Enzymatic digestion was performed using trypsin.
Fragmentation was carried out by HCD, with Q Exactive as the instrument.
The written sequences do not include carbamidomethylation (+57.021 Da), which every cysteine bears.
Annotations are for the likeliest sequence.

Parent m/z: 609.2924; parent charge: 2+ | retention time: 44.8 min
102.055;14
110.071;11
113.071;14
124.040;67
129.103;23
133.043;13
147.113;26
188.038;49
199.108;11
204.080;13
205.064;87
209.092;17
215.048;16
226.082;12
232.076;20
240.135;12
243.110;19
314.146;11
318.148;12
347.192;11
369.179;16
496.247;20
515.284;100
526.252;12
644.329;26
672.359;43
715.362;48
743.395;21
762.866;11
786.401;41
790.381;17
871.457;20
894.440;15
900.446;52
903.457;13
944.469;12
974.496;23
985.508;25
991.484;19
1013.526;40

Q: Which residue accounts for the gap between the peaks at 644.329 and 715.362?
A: Measured gap 71.033 versus residue mass 71.037: a match to alanine (A).

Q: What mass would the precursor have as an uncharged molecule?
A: 1216.570 Da = 2 × (m/z − 1.00728).

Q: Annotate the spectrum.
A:
102.055: imm E
129.103: y1-H2O+
147.113: y1+
205.064: b2+
240.135: internal PAA
318.148: b3+
347.192: y3+
369.179: internal AAEP
515.284: y5+
644.329: y6+
715.362: y7+
786.401: y8+
900.446: y9+
1013.526: y10+

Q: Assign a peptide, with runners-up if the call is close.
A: GM[Oxidation]LNAAEPAAEK (0.99)